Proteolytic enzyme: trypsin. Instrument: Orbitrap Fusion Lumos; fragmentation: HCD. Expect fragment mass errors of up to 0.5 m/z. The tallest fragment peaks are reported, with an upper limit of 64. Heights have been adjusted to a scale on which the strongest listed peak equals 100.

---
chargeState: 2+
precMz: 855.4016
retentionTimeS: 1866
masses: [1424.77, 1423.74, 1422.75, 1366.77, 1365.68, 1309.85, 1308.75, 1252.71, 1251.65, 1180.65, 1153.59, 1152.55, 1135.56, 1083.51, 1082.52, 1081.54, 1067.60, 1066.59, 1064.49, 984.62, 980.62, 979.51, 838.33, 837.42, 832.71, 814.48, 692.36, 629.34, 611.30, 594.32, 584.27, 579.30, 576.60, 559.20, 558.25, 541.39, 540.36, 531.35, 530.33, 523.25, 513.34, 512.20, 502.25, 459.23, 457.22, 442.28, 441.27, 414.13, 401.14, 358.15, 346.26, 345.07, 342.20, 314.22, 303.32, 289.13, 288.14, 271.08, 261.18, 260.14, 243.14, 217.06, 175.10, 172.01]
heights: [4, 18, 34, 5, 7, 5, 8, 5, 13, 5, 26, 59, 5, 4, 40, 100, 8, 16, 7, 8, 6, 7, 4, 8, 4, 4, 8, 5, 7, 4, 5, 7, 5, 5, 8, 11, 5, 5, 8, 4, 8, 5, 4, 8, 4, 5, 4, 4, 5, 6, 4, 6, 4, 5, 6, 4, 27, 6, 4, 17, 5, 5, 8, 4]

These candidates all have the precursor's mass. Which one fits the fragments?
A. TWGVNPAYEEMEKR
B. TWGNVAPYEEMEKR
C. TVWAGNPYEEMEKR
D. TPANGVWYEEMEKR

Answer: B
Count of matched b and y ions: 11 for A, 16 for B, 8 for C and 6 for D.

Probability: 99%
Ion assignments: 175.10 = y1, 303.32 = y2, 692.36 = y5, 984.62 = y7, 1081.54 = y8, 1152.55 = y9, 1251.65 = y10, 1365.68 = y11, 1422.75 = y12, 288.14 = b2, 345.07 = b3, 459.23 = b4, 558.25 = b5, 629.34 = b6, 1064.49 = y8-NH3, 1135.56 = y9-NH3, 441.27 = b4-H2O, 442.28 = b4-NH3, 540.36 = b5-H2O, 611.30 = b6-H2O, 260.14 = a2, 530.33 = a5, 541.39 = y8++ or b5-NH3, 1082.52 = y8 isotope, 1153.59 = y9 isotope, 1252.71 = y10 isotope, 1366.77 = y11 isotope, 1423.74 = y12 isotope